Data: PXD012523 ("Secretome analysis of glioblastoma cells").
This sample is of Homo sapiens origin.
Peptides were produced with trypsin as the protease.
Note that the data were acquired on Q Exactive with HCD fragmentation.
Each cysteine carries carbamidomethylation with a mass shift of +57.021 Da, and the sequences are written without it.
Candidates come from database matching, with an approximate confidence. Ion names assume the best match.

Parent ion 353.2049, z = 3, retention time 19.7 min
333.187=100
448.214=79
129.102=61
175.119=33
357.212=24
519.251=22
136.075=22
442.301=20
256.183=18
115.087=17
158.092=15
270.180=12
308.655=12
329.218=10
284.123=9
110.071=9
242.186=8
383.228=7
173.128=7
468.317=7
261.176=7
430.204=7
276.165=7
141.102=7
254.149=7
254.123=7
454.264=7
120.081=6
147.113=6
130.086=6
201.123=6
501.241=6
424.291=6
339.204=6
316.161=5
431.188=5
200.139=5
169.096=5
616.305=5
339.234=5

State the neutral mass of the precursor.
It is 1056.593 Da, since (m/z − 1.00728) × 3 gives that value.

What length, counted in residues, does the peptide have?
Length: 10 residues.

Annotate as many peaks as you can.
y3 333.187
y4 448.214
y1 175.119
y5 519.251
b4 442.301
y1-NH3 158.092
b5++ 270.180
y6++ 308.655
int KLS 329.218
int PAD 284.123
b2 242.186
int LS-CO 173.128
b5-H2O++ 261.176
y4-H2O 430.204
y2 276.165
int PA-CO 141.102
int LS 201.123
y5-H2O 501.241
b4-H2O 424.291
y3-NH3 316.161
y4-NH3 431.188
int PA 169.096
y6 616.305

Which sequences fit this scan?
{"LKLSPADGTR": 0.98}

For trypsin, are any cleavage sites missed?
1 missed, following K2.